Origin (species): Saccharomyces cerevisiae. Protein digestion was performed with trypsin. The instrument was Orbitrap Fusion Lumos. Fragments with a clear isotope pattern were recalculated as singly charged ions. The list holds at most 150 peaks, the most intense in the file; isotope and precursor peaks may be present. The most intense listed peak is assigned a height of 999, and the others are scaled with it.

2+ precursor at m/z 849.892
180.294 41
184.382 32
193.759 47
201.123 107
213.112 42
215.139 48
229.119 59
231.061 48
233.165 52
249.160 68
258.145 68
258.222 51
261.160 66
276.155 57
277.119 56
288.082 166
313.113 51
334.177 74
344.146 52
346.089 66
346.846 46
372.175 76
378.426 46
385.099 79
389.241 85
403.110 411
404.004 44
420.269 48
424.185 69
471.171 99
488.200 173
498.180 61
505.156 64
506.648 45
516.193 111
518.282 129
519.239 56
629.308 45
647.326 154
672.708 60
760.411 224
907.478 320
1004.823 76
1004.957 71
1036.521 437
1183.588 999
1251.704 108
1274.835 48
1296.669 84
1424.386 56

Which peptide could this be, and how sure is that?
GDDDIFEFLEELEK - 99%

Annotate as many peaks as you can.
m/z 201.12: int. DI-CO
m/z 229.12: int. DI
m/z 231.06: int. DD
m/z 233.17: int. IF-CO
m/z 258.15: y2-H2O
m/z 261.16: int. IF
m/z 276.16: y2
m/z 277.12: int. FE
m/z 288.08: b3
m/z 344.15: int. DDI
m/z 346.09: int. DDD
m/z 372.18: int. LEE
m/z 385.10: b4-H2O
m/z 389.24: y3
m/z 403.11: b4
m/z 424.19: int. FEF
m/z 488.20: a5
m/z 498.18: b5-H2O
m/z 516.19: b5
m/z 518.28: y4
m/z 629.31: y5-H2O
m/z 647.33: y5
m/z 760.41: y6
m/z 907.48: y7
m/z 1036.52: y8
m/z 1183.59: y9
m/z 1296.67: y10

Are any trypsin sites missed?
None.

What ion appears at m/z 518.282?
Peak at m/z 518.282, assigned y4: the last 4 residues (ELEK), charge 1+.